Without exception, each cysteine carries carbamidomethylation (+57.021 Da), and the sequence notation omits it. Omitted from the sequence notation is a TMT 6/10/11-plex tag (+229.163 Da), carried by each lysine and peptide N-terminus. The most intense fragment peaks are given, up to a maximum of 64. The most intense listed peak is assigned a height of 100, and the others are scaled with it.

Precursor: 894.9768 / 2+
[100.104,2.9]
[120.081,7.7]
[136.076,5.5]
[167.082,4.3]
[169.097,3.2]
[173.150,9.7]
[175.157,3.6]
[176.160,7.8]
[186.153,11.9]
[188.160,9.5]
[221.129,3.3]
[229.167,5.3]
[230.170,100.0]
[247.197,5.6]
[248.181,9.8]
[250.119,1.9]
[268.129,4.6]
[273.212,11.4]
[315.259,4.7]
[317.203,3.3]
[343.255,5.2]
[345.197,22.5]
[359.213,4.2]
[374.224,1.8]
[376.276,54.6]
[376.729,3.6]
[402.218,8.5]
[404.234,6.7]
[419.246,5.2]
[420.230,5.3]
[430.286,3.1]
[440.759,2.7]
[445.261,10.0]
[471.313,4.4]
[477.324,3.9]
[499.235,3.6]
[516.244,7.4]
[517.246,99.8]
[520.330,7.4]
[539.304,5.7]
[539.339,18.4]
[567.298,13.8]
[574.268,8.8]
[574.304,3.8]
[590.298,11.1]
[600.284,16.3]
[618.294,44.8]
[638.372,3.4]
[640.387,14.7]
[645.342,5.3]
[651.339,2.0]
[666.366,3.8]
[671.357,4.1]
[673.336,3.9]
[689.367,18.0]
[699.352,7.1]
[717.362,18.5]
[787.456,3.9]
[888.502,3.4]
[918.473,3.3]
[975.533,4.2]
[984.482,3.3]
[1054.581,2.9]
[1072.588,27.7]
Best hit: DGDTVPSTFTYK
Estimated confidence: 99%
Modifications: only the fixed ones | Monoisotopic mass: 1787.9347 Da | Share of listed intensity explained: 69% | Bond coverage: 11 of 11 | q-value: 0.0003 | Observed mass: 1787.939 Da | Order not shown by the fragments: none
Identified fragments: y(1) (376.28) | y(2) (539.34) | y(3) (640.39) | y(4) (787.46) | y(5) (888.50) | y(6) (975.53) | y(7) (1072.59) | b(1) (345.20) | b(2) (402.22) | b(3) (517.25) | b(4) (618.29) | b(5) (717.36) | y(7)-H2O (1054.58) | b(3)-H2O (499.24) | b(4)-H2O (600.28) | b(5)-H2O (699.35) | b(8)-H2O (984.48) | a(1) (317.20) | a(2) (374.22) | a(4) (590.30) | a(5) (689.37) | imm. F (120.08) | imm. Y (136.08) | cleaved tag (230.17)

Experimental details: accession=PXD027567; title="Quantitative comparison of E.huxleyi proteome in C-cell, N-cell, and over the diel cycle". The sample comes from Emiliania huxleyi. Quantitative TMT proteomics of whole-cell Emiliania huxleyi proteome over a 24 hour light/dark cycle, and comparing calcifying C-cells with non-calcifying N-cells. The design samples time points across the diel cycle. Proteins were proteolysed with trypsin. MS instrument: Q Exactive HF | fragmentation: HCD.